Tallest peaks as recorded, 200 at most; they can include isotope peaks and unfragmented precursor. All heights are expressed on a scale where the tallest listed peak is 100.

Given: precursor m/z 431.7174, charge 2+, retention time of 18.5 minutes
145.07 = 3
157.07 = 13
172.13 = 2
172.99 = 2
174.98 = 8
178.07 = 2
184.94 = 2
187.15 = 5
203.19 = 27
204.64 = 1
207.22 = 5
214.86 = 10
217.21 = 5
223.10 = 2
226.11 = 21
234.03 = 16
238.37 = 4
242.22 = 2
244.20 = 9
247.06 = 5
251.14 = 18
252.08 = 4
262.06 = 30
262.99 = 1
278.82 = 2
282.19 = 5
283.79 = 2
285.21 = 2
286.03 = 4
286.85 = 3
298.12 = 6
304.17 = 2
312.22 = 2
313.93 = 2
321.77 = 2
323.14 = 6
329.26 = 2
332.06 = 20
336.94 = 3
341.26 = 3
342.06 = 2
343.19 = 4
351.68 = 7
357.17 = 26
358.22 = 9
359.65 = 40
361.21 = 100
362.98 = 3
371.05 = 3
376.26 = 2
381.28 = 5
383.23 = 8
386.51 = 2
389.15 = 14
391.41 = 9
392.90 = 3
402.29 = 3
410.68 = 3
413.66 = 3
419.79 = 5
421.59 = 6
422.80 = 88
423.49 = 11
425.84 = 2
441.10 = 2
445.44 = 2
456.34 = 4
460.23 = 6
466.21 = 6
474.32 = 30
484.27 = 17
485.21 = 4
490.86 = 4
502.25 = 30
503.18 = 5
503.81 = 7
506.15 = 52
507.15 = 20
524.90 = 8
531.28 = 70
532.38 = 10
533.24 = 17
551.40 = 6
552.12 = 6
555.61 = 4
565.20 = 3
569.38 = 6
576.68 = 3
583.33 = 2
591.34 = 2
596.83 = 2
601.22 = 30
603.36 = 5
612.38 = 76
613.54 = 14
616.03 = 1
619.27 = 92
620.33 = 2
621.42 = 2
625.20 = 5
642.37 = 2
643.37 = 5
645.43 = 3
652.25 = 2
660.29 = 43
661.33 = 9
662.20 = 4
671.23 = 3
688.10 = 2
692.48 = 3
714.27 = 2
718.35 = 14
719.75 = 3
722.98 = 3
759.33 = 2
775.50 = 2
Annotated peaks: {"157.07": "y1-H2O", "174.98": "a2 or y1", "244.20": "y2-H2O", "262.06": "y2", "304.17": "a3", "332.06": "b3", "343.19": "y3-H2O", "361.21": "y3", "371.05": "b4-H2O", "389.15": "b4", "422.80": "parent-H2O++", "474.32": "y4", "484.27": "b5-H2O", "485.21": "b5-H2O isotope", "502.25": "b5", "503.18": "b5 isotope", "531.28": "y5", "532.38": "y5 isotope", "583.33": "b6-H2O", "601.22": "b6", "660.29": "y6", "661.33": "y6 isotope"}
Peptide: SDEGIVSR (confident, 99%)
Modified residues: none | Monoisotopic mass: 861.4192 Da | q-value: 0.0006 | Observed mass: 861.420 Da | Residues whose order the peaks leave open: S1-D2, S7-R8

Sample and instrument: Organism(s): Homo sapiens. Protease used: trypsin. The fragments were produced by CID. The fragment scans are low resolution (about ±0.5 m/z).